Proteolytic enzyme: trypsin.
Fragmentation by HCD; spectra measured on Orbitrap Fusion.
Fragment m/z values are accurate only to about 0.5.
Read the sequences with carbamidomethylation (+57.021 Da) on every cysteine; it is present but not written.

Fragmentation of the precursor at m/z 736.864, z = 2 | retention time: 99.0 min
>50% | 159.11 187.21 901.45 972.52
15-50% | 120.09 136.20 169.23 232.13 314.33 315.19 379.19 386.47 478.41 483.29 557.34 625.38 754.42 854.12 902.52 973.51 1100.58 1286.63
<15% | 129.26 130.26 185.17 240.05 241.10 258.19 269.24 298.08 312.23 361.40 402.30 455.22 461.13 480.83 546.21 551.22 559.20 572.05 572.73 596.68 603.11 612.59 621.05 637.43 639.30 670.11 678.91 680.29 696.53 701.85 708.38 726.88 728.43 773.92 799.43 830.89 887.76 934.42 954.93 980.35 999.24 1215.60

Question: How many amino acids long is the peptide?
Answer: It contains 13 residues.

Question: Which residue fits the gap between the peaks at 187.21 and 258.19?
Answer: The difference is 70.98, which corresponds to alanine (A), residue mass 71.04.

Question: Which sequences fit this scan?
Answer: SVADQAFEFVFGR 0.99

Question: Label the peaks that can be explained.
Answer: 120.09 [imm(F)], 159.11 [a(2)], 187.21 [b(2)], 232.13 [y(2)], 258.19 [b(3)], 379.19 [y(3)], 478.41 [y(4)], 483.29 [b(5)-H2O], 625.38 [y(5)], 754.42 [y(6)], 901.45 [y(7)], 902.52 [y(7) isotope], 972.52 [y(8)], 973.51 [y(8) isotope], 1100.58 [y(9)], 1215.60 [y(10)], 1286.63 [y(11)]

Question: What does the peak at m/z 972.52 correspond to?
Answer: What appears at m/z 972.52 is y(8), namely the last 8 residues (AFEFVFGR), charge 1+.